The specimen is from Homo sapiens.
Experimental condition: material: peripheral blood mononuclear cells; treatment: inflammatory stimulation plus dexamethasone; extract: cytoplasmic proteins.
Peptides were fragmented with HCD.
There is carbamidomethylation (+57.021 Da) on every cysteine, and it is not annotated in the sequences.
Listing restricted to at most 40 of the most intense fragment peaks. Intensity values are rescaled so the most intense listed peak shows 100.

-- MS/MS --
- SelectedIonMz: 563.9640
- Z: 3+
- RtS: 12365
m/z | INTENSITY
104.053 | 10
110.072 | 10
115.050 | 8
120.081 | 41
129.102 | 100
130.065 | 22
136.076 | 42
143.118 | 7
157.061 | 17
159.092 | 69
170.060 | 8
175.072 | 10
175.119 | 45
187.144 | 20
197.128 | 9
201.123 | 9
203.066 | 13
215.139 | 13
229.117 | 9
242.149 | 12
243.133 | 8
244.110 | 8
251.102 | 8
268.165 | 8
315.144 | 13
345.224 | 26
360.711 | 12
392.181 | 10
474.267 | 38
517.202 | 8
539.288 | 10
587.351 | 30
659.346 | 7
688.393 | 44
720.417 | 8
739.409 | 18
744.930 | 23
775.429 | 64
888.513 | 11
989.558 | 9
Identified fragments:
- 175.119: y1 +R
- 345.224: y3 +AV
- 474.267: y4 +E
- 587.351: y5 +L
- 688.393: y6 +T
- 775.429: y7 +S
- 888.513: y8 +I
- 989.558: y9 +T
- 203.066: b2 +SD
- 517.202: b5 +WGA
- 175.072: a2
- 187.144: TI-CO internal
- 197.128: TI-H2O internal
- 201.123: IS internal
- 215.139: TI internal
- 242.149: GAL internal
- 243.133: LE internal
- 244.110: WG internal
- 315.144: WGA internal
- 159.092: immonium W
Peptide: SDWGALATISTLEAVR, near certain
Elemental formula: C74H120N20O25; Precursor mass error: -1.9 ppm; Protein: Protein CREG1 (CREG1, O75629); Protein's organism: Homo sapiens; Measured neutral mass: 1688.870 Da